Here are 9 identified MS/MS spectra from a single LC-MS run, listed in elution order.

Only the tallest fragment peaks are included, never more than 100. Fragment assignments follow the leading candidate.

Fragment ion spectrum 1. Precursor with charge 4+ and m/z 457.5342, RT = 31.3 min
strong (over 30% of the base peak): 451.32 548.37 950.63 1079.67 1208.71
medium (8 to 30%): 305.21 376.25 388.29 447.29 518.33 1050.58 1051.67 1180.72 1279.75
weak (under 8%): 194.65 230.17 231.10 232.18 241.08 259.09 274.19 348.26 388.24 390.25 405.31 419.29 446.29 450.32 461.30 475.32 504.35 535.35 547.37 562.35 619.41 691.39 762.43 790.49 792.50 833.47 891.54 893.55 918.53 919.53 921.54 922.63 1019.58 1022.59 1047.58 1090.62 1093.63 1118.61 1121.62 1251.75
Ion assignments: 451.32 y1; 548.37 y2; 619.41 y3; 376.25 b1; 447.29 b2; 518.33 b3; 950.63 b4; 1079.67 b5; 1208.71 b6; 1279.75 b7; 348.26 a1; 419.29 a2; 922.63 a4; 1051.67 a5; 1180.72 a6; 1251.75 a7; 231.10 int EE-CO; 241.08 int EE-H2O; 259.09 int EE; 504.35 int AK[TMTpro]; 562.35 int K[TMTpro]E; 691.39 int K[TMTpro]EE; 762.43 int AK[TMTpro]EE; 305.21 tag ion
Rank 1: [TMTpro]-AAAK[TMTpro]EEAPK[TMTpro]
ID confidence: confident
Alternatives: none in contention
Mods: a TMTpro tag on the N-terminus, a TMTpro tag on K4 and a TMTpro tag on K9 | Error: -0.3 ppm | Source protein: Brain acid soluble protein 1 (Basp1, Q05175) | Organism: Rattus norvegicus | Observed mass: 1826.108 Da

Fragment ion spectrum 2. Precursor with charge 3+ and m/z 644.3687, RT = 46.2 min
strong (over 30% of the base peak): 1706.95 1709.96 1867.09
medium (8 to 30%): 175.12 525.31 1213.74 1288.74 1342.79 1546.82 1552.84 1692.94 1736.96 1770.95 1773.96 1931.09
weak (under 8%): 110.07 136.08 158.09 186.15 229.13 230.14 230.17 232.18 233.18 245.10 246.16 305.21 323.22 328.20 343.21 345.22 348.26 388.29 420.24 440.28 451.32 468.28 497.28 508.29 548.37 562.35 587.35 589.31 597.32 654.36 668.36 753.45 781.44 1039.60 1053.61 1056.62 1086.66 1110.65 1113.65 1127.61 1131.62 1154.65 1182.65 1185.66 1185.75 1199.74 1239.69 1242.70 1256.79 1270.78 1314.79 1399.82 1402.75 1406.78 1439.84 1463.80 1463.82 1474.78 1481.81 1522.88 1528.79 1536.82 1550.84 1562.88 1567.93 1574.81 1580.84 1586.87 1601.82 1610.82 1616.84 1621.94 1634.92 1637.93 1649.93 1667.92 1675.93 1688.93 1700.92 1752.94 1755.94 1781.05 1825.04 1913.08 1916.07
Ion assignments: 175.12 y1; 246.16 y2; 345.22 y3; 589.31 y5; 1463.82 y10; 468.28 b1; 597.32 b2; 668.36 b3; 781.44 b4; 1213.74 b5; 1342.79 b6; 1439.84 b7; 1586.87 b8; 158.09 y1-NH3; 229.13 y2-NH3; 328.20 y3-NH3; 525.31 y5-CH4SO; 654.36 y6-CH4SO; 1086.66 y7-CH4SO; 1199.74 y8-CH4SO; 1270.78 y9-CH4SO; 1399.82 y10-CH4SO; 1522.88 b8-CH4SO; 1621.94 b9-CH4SO; 1667.92 b9-H2O; 440.28 a1; 753.45 a4; 1185.75 a5; 1314.79 a6; 1931.09 prec; 136.08 Imm-Y; 305.21 tag ion
Rank 1: [TMTpro]-YEALK[TMTpro]EPM[Oxidation]VAR
ID confidence: probable
Alternatives: none in contention
Mods: a TMTpro tag on the N-terminus, a TMTpro tag on K5 and oxidation on M8 | Error: -0.0 ppm | Observed mass: 1930.084 Da

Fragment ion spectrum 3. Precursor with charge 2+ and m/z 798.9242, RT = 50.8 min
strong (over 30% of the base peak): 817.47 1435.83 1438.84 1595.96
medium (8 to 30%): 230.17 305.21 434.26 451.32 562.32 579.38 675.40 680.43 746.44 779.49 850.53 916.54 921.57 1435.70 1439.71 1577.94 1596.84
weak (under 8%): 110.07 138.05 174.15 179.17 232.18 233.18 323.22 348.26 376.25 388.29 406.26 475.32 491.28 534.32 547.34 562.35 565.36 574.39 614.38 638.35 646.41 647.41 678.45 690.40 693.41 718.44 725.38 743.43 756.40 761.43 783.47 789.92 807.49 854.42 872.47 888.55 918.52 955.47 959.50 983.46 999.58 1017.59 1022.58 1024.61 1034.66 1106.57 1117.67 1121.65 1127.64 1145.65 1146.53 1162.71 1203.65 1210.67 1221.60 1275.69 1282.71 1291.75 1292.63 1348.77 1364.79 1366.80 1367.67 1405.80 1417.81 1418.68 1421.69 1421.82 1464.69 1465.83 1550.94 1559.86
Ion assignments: 451.32 y1; 614.38 y2; 743.43 y3; 872.47 y4; 959.50 y5; 1106.57 y6; 1221.60 y7; 376.25 b1; 491.28 b2; 638.35 b3; 725.38 b4; 854.42 b5; 983.46 b6; 1146.53 b7; 348.26 a1; 955.47 a6; 789.92 prec-H2O(2+); 1596.84 prec; 305.21 tag ion
Rank 1: [TMTpro]-ADFSEEYK[TMTpro]
ID confidence: probable
Alternatives: none in contention
Mods: a TMTpro tag on the N-terminus and a TMTpro tag on K8 | Error: +0.6 ppm | Source protein: 2',3'-cyclic-nucleotide 3'-phosphodiesterase (Cnp, P13233) | Organism: Rattus norvegicus | Observed mass: 1595.834 Da

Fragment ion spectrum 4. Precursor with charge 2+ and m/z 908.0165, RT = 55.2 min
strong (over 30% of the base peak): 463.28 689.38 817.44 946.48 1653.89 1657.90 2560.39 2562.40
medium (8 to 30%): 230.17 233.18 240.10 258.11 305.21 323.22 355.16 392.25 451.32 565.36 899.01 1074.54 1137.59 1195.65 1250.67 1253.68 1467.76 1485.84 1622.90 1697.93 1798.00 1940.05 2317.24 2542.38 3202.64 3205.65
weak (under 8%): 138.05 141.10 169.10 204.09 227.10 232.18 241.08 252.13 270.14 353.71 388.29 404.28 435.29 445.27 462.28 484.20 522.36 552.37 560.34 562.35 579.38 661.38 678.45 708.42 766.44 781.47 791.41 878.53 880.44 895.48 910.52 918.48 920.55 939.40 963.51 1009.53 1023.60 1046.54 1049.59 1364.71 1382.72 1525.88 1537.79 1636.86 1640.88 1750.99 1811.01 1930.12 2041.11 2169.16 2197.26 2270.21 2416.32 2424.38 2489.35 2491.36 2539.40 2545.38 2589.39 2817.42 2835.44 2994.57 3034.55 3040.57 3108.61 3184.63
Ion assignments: 451.32 y1; 565.36 y2; 678.45 y3; 920.55 y5; 1049.59 y6; 1253.68 y8; 463.28 b2; 562.35 b3; 766.44 b5; 895.48 b6; 1009.53 b7; 1137.59 b8; 1250.67 b9; 1364.71 b10; 445.27 b2-H2O; 435.29 a2; 899.01 prec-H2O(2+); 305.21 tag ion
Rank 1: [TMTpro]-GTVGFENQINK[TMTpro]
ID confidence: confident
Alternatives: none in contention
Mods: a TMTpro tag on the N-terminus and a TMTpro tag on K11 | Error: +0.1 ppm | Source protein: Glutamate decarboxylase 1 (Gad1, P18088) | Organism: Rattus norvegicus | Observed mass: 1814.018 Da

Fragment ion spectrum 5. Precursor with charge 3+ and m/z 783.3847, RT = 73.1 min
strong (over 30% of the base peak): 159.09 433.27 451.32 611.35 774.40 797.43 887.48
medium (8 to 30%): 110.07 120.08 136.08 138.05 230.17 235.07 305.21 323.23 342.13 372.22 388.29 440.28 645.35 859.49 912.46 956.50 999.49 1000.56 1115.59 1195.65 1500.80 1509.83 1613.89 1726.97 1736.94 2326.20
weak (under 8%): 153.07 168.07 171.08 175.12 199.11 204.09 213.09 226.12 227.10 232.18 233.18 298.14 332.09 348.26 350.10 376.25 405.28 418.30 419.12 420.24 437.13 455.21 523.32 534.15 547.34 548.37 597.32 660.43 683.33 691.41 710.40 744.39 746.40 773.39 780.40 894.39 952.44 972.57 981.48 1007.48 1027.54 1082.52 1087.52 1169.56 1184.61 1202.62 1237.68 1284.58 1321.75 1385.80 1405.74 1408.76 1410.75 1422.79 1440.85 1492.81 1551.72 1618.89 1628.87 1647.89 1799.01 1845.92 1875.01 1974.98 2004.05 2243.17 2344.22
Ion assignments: 451.32 y1; 611.35 y2; 797.43 y3; 912.46 y4; 999.49 y5; 433.27 b1; 645.35 b3; 774.40 b4; 887.48 b5; 1000.56 b6; 1115.59 b7; 1202.62 b8; 1551.72 b11; 780.40 y3-NH3; 981.48 y5-H2O; 1082.52 y6-CH4SO; 1169.56 y7-CH4SO; 1284.58 y8-CH4SO; 1184.61 b8-H2O; 405.28 a1; 746.40 a4; 859.49 a5; 972.57 a6; 213.09 int PD; 235.07 int SM[Oxidation]; 332.09 int DSM[Oxidation]-H2O; 342.13 int PDE; 350.10 int DSM[Oxidation]; 437.13 int DSM[Oxidation]S; 455.21 int PDEL; 683.33 int PDELLD; 159.09 Imm-W; 305.21 tag ion
Rank 1: [TMTpro]-QPDELLDSM[Oxidation]SDWC[Carbamidomethyl]K[TMTpro]
ID confidence: confident
Alternatives: none in contention
Mods: a TMTpro tag on the N-terminus, oxidation on M9, carbamidomethylation on C13 and a TMTpro tag on K14 | Error: +0.1 ppm | Source protein: Oligoribonuclease, mitochondrial (Rexo2, Q5U1X1) | Organism: Rattus norvegicus | Observed mass: 2347.132 Da

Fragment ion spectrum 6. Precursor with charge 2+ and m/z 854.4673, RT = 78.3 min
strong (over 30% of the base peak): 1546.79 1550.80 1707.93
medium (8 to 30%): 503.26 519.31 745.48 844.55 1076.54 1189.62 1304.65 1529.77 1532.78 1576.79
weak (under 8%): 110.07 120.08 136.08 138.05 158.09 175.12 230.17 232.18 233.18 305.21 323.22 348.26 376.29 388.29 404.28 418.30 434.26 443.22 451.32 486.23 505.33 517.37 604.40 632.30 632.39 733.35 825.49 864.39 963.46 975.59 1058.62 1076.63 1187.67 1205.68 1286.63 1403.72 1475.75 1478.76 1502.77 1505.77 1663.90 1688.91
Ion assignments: 175.12 y1; 503.26 y5; 632.30 y6; 733.35 y7; 864.39 y8; 963.46 y9; 1076.54 y10; 1189.62 y11; 1304.65 y12; 404.28 b1; 519.31 b2; 632.39 b3; 745.48 b4; 844.55 b5; 975.59 b6; 1076.63 b7; 1205.68 b8; 158.09 y1-NH3; 486.23 y5-NH3; 1286.63 y12-H2O; 1058.62 b7-H2O; 1187.67 b8-H2O; 376.29 a1; 604.40 a3; 1707.93 prec; 305.21 tag ion
Rank 1: [TMTpro]-VDILVMTEPSSGR
ID confidence: confident
Alternatives: none in contention
Mods: a TMTpro tag on the N-terminus | Error: +0.2 ppm | Source protein: Membrane-associated phosphatidylinositol transfer protein 3 (Pitpnm3, M0RDK4) | Organism: Rattus norvegicus | Observed mass: 1706.920 Da

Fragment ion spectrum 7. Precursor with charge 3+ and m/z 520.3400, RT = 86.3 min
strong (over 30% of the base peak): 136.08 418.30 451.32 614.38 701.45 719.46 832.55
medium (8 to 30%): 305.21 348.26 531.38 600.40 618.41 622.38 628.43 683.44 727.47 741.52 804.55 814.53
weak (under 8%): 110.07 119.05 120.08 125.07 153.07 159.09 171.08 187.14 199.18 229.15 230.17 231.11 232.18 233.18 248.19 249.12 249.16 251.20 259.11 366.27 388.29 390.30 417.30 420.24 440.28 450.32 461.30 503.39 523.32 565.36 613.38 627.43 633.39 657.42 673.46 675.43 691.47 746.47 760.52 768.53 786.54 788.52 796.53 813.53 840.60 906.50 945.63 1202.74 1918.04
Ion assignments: 451.32 y1; 614.38 y2; 727.47 y3; 418.30 b1; 531.38 b2; 618.41 b3; 719.46 b4; 832.55 b5; 945.63 b6; 600.40 b3-H2O; 701.45 b4-H2O; 814.53 b5-H2O; 390.30 a1; 503.39 a2; 691.47 a4; 804.55 a5; 136.08 Imm-Y; 305.21 tag ion
Rank 1: [TMTpro]-LISTLIYK[TMTpro]
ID confidence: confident
Alternatives: none in contention
Mods: a TMTpro tag on the N-terminus and a TMTpro tag on K8 | Error: -0.6 ppm | Source protein: Exportin-1 (Xpo1, Q80U96) | Organism: Rattus norvegicus | Observed mass: 1557.998 Da

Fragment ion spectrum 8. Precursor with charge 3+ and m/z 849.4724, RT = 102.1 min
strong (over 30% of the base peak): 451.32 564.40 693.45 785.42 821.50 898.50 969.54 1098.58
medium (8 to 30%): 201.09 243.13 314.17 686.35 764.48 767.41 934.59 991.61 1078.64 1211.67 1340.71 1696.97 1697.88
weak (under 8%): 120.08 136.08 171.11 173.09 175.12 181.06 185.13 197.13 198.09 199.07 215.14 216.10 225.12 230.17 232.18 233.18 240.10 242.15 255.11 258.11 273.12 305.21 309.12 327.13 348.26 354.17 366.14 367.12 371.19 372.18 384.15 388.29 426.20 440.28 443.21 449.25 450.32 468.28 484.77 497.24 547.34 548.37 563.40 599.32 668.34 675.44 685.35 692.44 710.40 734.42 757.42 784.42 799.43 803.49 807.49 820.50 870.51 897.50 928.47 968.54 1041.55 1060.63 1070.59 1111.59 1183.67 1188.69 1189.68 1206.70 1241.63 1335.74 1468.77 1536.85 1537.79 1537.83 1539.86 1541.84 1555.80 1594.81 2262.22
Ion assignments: 451.32 y1; 564.40 y2; 693.45 y3; 764.48 y4; 821.50 y5; 934.59 y6; 991.61 y7; 1078.64 y8; 1206.70 y9; 1335.74 y10; 468.28 b1; 599.32 b2; 686.35 b3; 785.42 b4; 898.50 b5; 969.54 b6; 1098.58 b7; 1211.67 b8; 1340.71 b9; 1468.77 b10; 1555.80 b11; 675.44 y3-H2O; 803.49 y5-H2O; 1060.63 y8-H2O; 1188.69 y9-H2O; 1189.68 y9-NH3; 668.34 b3-H2O; 767.41 b4-H2O; 1537.79 b11-H2O; 1594.81 b12-H2O; 440.28 a1; 757.42 a4; 870.51 a5; 1070.59 a7; 1183.67 a8; 171.11 int GL; 173.09 int AE-CO; 185.13 int IA; 198.09 int QS-H2O; 201.09 int AE; 215.14 int EL-CO; 216.10 int QS; 225.12 int EL-H2O; 240.10 int EQ-H2O; 242.15 int LGA; 243.13 int EL; 255.11 int QSG-H2O; 258.11 int EQ; 273.12 int QSG; 314.17 int IAE; 354.17 int ELE-H2O; 371.19 int LEQ; 372.18 int ELE; 443.21 int AELE; 136.08 Imm-Y; 305.21 tag ion
Rank 1: [TMTpro]-YMSVIAELEQSGLGAELK[TMTpro]
ID confidence: confident
Alternatives: none in contention
Mods: a TMTpro tag on the N-terminus and a TMTpro tag on K18 | Error: -0.2 ppm | Source protein: ATP synthase mitochondrial F1 complex assembly factor 1 (Predicted), isoform CRA_a (Atpaf1, A6JZ48) | Organism: Rattus norvegicus | Observed mass: 2545.395 Da

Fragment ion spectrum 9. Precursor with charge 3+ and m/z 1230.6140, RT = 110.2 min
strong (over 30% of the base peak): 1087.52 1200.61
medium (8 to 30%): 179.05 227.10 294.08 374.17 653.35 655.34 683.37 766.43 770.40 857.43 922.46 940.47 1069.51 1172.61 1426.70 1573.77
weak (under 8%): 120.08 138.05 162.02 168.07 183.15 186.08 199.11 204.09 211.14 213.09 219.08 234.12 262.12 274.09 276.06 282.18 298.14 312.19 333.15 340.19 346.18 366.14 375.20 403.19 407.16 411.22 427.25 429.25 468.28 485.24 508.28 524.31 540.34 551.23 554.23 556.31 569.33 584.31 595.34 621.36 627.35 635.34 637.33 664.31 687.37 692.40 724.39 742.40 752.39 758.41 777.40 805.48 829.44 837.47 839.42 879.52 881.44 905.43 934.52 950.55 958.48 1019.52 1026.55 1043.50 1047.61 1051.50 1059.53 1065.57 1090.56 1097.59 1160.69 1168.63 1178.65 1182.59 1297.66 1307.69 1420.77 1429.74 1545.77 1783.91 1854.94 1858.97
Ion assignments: 179.05 y1; 294.08 y2; 407.16 y3; 554.23 y4; 468.28 b1; 569.33 b2; 683.37 b3; 770.40 b4; 857.43 b5; 958.48 b6; 1087.52 b7; 1200.61 b8; 1297.66 b9; 1426.70 b10; 1573.77 b11; 1783.91 b13; 1854.94 b14; 276.06 y2-H2O; 752.39 b4-H2O; 839.42 b5-H2O; 940.47 b6-H2O; 1069.51 b7-H2O; 1182.59 b8-H2O; 742.40 a4; 829.44 a5; 1059.53 a7; 1172.61 a8; 1545.77 a11; 183.15 int IP-CO; 199.11 int PE-CO; 211.14 int IP; 219.08 int M[Oxidation]A; 227.10 int PE; 234.12 int NF-CO; 262.12 int NF; 282.18 int PIA; 298.14 int APE; 333.15 int ANF; 340.19 int EIP; 374.17 int PEF; 375.20 int NFL; 411.22 int IAPE; 427.25 int EIAL; 429.25 int FPIA; 508.28 int PIAPE; 524.31 int PEIAL; 584.31 int PEFPI; 621.36 int PIAPEI; 653.35 int PEIALE; 655.34 int PEFPIA; 120.08 Imm-F
Rank 1: [TMTpro]-YTNSSTEIPEFPIAPEIALELLM[Oxidation]AANFLDC[Carbamidomethyl]
ID confidence: probable
Alternatives: none in contention
Mods: a TMTpro tag on the N-terminus, oxidation on M23 and carbamidomethylation on C30 | Error: -0.4 ppm | Observed mass: 3688.820 Da

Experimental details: Organism(s): Rattus norvegicus. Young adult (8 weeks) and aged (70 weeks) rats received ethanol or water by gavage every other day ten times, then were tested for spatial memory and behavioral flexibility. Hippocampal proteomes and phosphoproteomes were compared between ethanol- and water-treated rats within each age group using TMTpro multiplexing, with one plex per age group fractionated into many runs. The sample: material: hippocampus; time: aged (70 weeks old at start); tmt mix: ethanol gavage and water gavage rats; fraction: 17. Protease for the digest: trypsin. Acquired on Q Exactive HF.